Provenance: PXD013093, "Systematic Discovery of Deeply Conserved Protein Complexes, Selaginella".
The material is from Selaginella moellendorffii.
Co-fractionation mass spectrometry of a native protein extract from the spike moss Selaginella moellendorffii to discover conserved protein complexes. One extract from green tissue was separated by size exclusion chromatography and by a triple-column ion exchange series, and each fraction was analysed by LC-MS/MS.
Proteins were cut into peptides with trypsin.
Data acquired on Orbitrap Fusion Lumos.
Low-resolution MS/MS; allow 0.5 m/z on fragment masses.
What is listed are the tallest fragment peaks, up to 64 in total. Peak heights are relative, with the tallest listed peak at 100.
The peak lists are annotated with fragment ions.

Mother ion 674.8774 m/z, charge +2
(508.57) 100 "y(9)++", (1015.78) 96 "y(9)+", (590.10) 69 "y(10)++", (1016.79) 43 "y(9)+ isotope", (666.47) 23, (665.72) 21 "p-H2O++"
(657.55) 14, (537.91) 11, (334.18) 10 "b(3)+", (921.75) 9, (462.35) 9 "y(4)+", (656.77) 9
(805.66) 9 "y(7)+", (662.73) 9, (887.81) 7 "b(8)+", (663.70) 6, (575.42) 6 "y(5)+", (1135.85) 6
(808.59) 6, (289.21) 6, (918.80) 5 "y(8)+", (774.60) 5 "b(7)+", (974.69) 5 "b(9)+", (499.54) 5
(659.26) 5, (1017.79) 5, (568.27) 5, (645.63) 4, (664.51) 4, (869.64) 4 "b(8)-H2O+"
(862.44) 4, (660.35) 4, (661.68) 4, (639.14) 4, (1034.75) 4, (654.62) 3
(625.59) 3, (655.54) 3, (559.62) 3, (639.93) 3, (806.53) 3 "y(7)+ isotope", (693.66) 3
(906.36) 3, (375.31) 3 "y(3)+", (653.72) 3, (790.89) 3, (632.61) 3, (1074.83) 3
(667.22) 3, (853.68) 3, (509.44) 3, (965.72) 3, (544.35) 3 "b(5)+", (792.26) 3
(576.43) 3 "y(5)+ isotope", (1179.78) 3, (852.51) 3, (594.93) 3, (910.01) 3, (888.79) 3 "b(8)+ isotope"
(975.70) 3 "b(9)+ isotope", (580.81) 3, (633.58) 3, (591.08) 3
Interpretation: GLYPIETISTVR (99%)
Chemical formula: C61H101N15O19 | Precursor error: +0.3 ppm | Bond coverage: 7 of 11 | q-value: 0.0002 | Precursor neutral mass: 1347.740 Da | Residues whose order the peaks leave open: G1-L2, E6-T7, T10-R12